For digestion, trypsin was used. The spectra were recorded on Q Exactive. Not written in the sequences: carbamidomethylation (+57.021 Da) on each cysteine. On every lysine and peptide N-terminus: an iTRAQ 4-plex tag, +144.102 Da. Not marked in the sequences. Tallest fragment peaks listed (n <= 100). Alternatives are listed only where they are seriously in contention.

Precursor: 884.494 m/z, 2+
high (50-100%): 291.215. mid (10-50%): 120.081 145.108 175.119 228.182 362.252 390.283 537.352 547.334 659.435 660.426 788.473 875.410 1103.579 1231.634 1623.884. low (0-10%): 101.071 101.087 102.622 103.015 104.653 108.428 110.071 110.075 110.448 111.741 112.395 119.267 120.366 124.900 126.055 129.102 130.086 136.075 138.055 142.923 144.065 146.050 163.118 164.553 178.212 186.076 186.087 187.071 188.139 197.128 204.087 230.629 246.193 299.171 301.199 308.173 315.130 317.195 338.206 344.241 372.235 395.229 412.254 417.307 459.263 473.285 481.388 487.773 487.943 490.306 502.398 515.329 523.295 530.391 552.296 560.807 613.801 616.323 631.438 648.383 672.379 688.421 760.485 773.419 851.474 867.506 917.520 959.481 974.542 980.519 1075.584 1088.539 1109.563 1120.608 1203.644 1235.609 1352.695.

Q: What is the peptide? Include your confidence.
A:
#1 KLEEEGEQFVK, probability 99%

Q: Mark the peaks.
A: {"y1": 291.215, "y2": 390.283, "intact tag": 145.108, "b7": 1103.579, "b3": 659.435, "b4": 788.473, "b8": 1231.634, "y3": 537.352, "F immonium": 120.081, "b5": 917.520, "b8^2": 616.323, "a7": 1075.584, "b1": 417.307, "a3": 631.438, "b7^2": 552.296, "b2": 530.391, "y4-NH3": 648.383, "b6": 974.542, "Q immonium": 101.071, "a4": 760.485, "a8": 1203.644, "b6^2": 487.773, "internal EG": 187.071, "b5^2": 459.263, "y6": 851.474, "a2": 502.398, "internal GEQ": 315.130, "y7": 980.519, "y8": 1109.563}

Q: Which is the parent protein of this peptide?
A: Sterol carrier protein 2 (Scp2, P32020), residues 443 to 453.

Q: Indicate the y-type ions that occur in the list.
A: y1, y2, y3, y6, y7 and y8.